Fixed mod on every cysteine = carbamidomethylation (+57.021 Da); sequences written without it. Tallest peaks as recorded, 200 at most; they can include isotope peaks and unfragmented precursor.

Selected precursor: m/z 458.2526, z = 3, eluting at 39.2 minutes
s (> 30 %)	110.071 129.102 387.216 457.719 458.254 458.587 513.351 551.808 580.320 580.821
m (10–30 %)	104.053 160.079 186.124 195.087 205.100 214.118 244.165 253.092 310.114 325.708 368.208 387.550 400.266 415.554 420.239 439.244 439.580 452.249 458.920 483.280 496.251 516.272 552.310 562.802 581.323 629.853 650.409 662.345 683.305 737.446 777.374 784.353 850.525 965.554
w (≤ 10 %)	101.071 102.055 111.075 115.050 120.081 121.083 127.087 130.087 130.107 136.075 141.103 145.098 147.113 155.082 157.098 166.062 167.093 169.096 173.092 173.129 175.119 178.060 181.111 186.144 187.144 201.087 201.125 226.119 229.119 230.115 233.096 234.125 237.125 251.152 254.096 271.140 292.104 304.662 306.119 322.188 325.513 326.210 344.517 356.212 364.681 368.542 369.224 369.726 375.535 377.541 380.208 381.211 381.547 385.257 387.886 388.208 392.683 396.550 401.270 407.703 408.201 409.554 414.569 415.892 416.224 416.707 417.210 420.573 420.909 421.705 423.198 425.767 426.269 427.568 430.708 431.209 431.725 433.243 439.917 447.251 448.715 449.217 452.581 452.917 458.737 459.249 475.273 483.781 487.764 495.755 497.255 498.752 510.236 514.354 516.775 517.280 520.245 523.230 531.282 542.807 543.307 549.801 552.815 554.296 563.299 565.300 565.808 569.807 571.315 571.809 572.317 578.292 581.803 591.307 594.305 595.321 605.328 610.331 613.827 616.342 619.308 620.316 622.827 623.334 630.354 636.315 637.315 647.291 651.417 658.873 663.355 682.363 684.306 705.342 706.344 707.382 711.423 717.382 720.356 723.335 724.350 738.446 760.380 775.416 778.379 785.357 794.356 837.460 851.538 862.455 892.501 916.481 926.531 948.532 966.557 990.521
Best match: GGVGHDLSHIRPK, very high
Modifications: none | Molecular formula: C59H97N21O17 | Theoretical neutral mass: 1371.7371 Da | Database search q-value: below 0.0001 | Measured neutral mass: 1371.736 Da
Peaks accounted for: Imm-H at 110.07 | Imm-H iso1 at 111.08 | b2 at 115.05 | y1-H2O at 129.10 | y1-NH3 at 130.09 | y1-H2O iso1 at 130.11 | y1 at 147.11 | int. GV at 157.10 | int. GH-CO at 167.09 | int. LS-CO at 173.13 | a3 at 186.12 | int. GH at 195.09 | int. LS at 201.13 | b3 at 214.12 | int. DL at 229.12 | y2 at 244.17 | int. HI at 251.15 | int. HD at 253.09 | int. HD iso1 at 254.10 | b4 at 271.14 | int. GHD at 310.11 | y5 2+ at 325.71 | y5 2+ iso1 at 326.21 | y6 2+ at 369.22 | y6 2+ iso1 at 369.73 | y10 3+ at 387.22 | y10 3+ iso1 at 387.55 | y10 3+ iso2 at 387.89 | y3 at 400.27 | y3 iso1 at 401.27 | b5 at 408.20 | y11 3+ at 420.24 | y11 3+ iso1 at 420.57 | y11 3+ iso2 at 420.91 | int. GHDL at 423.20 | y7 2+ at 425.77 | y7 2+ iso1 at 426.27 | b9 2+ at 430.71 | b9 2+ iso1 at 431.21 | y12 3+ at 439.24 | y12 3+ iso1 at 439.58 | y12 3+ iso2 at 439.92 | parent-H2O 3+ at 452.25 | parent-H2O 3+ iso1 at 452.58 | parent-H2O 3+ iso2 at 452.92 | parent 3+ at 458.25 | parent 3+ iso1 at 458.59 | parent 3+ iso2 at 458.92 | y8 2+ at 483.28 | y8 2+ iso1 at 483.78 | y4 at 513.35 | y4 iso1 at 514.35 | b6 at 523.23 | y9-H2O 2+ at 542.81 | y9-H2O 2+ iso1 at 543.31 | y9 2+ at 551.81 | y9 2+ iso1 at 552.31 | y9 2+ iso2 at 552.82 | b11 2+ at 565.30 | y10-H2O 2+ at 571.32 | y10-NH3 2+ at 571.81 | y10 2+ at 580.32 | y10 2+ iso1 at 580.82 | y10 2+ iso2 at 581.32 | b12 2+ at 613.83 | y11 2+ at 629.85 | y11 2+ iso1 at 630.35 | b7 at 636.32 | b7 iso1 at 637.32 | y5 at 650.41 | y5 iso1 at 651.42 | b8 at 723.34 | y6 at 737.45 | y6 iso1 at 738.45 | y7 at 850.53 | y8-NH3 at 948.53 | y8 at 965.55 | y8 iso1 at 966.56

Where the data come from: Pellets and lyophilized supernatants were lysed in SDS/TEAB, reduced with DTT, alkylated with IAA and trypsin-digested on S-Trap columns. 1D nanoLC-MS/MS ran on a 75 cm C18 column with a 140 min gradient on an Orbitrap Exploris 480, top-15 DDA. The digesting enzyme was trypsin. Instrument used: Orbitrap Exploris 480. Fragmentation used: HCD.